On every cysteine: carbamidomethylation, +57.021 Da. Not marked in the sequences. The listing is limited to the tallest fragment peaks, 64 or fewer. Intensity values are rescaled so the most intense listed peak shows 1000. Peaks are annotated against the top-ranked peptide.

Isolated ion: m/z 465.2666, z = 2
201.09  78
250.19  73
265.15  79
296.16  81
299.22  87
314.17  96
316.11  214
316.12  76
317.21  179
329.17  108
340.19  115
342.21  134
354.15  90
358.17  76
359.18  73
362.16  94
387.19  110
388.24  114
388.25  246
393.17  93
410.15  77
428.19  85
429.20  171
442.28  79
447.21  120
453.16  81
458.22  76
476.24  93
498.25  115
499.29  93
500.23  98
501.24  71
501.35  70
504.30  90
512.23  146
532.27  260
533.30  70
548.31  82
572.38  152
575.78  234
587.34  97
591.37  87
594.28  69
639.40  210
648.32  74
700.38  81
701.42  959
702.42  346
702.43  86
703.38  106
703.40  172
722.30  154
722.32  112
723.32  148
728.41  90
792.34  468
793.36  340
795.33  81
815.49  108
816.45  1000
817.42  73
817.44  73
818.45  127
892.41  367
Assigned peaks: 317.21 is y_3 | 388.25 is y_4 | 501.35 is y_5 | 572.38 is y_6 | 701.42 is y_7 | 816.45 is y_8 | 358.17 is b_3 | 429.20 is b_4 | 342.21 is y_7-H2O++ | 296.16 is internal EAL-H2O | 314.17 is internal EAL
Shortlist:
1) LDEALALGK	0.99
PTMs: none
Formula: C41H72N10O14
Monoisotopic mass: 928.5229 Da
Protein: Acyltransferase (NEF87_000964, A0ABY6HMD7)
Residues whose order the peaks leave open: L7-K9

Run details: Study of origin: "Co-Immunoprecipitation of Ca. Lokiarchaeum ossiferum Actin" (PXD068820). Sample species: Candidatus Lokiarchaeum ossiferum. Recorded for this sample: material: formaldehyde-crosslinked cell lysate; treatment: anti-Lokiactin antibody pull-down; extract: immunoprecipitation, on-bead digest. The digesting enzyme was trypsin. Instrument = timsTOF HT.